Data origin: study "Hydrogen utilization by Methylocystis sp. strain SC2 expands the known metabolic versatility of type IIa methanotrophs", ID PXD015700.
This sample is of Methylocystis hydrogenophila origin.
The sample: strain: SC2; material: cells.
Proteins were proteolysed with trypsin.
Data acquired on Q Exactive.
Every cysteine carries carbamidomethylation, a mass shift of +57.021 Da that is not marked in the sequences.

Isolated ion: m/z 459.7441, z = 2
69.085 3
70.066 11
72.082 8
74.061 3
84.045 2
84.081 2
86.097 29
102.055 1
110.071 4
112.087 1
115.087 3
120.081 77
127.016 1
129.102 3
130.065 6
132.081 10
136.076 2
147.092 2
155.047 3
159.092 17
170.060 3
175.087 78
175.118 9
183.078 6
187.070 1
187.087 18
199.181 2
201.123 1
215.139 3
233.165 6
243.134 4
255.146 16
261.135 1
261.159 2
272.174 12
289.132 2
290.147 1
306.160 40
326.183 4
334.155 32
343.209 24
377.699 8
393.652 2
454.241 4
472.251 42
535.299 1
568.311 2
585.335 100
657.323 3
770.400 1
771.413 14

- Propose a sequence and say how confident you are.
  FWIEAPR (confident, 99%)

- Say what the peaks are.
  70.066 = Imm-P, 84.045 = Imm-E-H2O, 86.097 = Imm-L/I, 102.055 = Imm-E, 112.087 = Imm-R-NH3, 120.081 = Imm-F, 159.092 = Imm-W, 175.118 = y1+, 215.139 = IE-CO internal, 243.134 = IE internal, 255.146 = y2-NH3+, 272.174 = y2+, 306.160 = a2+, 326.183 = y3-NH3+, 334.155 = b2+, 343.209 = y3+, 377.699 = y6-NH3++, 454.241 = y4-H2O+, 472.251 = y4+, 568.311 = y5-NH3+, 585.335 = y5+, 771.413 = y6+

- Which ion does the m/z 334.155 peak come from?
  That peak, m/z 334.155, is b2+: the first 2 residues (FW), charge 1+.